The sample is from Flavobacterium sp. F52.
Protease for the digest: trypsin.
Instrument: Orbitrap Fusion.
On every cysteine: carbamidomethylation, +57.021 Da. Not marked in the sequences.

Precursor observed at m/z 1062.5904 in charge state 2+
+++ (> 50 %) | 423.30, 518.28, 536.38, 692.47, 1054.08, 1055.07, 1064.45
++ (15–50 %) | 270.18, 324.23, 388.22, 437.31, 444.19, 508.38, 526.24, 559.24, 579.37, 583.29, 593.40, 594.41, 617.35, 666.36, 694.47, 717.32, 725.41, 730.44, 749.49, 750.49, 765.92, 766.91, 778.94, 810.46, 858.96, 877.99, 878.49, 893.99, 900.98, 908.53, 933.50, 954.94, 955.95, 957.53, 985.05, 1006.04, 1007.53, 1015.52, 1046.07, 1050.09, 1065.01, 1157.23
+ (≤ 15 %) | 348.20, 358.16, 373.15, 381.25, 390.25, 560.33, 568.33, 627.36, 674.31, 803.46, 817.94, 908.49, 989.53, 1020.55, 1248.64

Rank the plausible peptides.
LPLVLGVGGNNTMQIVEELK
Confidence: almost certain

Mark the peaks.
518.28: y_4 | 617.35: y_5 | 730.44: y_6 | 989.53: y_8 | 900.98: y_17++ | 957.53: y_18++ | 1006.04: y_19++ | 324.23: b_3 | 423.30: b_4 | 536.38: b_5 | 593.40: b_6 | 692.47: b_7 | 749.49: b_8 | 508.38: a_5 | 1054.08: parent-NH3++ | 270.18: internal VLG | 358.16: internal VEE

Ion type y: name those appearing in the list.
y4, y5, y6, y8, y17, y18 and y19.

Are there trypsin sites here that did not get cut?
Missed cleavages: none.

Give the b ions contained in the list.
b3, b4, b5, b6, b7 and b8.

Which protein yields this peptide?
4-hydroxy-tetrahydrodipicolinate synthase (dapA, A0ABY0LUX7, Flavobacterium anhuiense), residues 73 to 92.